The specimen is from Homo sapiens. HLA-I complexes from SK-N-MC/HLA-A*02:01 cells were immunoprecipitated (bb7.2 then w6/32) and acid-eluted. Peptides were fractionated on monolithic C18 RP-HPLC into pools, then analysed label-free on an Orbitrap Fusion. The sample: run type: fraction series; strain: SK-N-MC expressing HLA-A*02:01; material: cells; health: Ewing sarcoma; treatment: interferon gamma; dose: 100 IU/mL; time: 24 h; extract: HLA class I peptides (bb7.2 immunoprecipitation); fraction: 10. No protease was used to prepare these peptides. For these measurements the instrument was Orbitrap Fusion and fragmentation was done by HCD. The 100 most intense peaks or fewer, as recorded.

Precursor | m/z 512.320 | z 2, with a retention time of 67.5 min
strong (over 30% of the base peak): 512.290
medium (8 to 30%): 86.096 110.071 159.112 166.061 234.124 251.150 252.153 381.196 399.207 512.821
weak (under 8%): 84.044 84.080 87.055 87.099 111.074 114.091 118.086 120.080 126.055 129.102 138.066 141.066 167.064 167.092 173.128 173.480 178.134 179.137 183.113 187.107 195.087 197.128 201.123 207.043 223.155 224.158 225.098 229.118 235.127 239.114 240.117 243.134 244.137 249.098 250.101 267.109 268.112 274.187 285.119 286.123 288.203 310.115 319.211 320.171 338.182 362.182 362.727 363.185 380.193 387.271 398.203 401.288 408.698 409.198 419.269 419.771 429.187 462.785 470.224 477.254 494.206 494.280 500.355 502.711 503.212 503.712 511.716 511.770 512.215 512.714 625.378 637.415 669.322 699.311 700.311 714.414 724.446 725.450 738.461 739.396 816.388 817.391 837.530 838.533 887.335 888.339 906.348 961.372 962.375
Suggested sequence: SVISHLLRV, very strong
PTMs: none; Molecular formula: C46H82N14O12; Calculated monoisotopic mass: 1022.6237 Da; Intensity explained: 19%; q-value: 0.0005; Protein: Sorting nexin-4 (SNX4, O95219); Order taken from the database: S1-V2
Matched peaks: 110.071 immonium H, 86.096 immonium L/I, 159.112 a2, 724.446 y6, 837.530 y7, 187.107 b2, 118.086 y1, 111.074 immonium H isotope, 500.355 y4, 338.182 int ISH, 419.269 y7++, 362.727 y6++, 637.415 y5, 725.450 y6 isotope, 838.533 y7 isotope, 319.211 y5++, 387.271 y3, 419.771 y7++ isotope, 87.099 immonium L/I isotope, 320.171 int ISH-H2O, 274.187 y2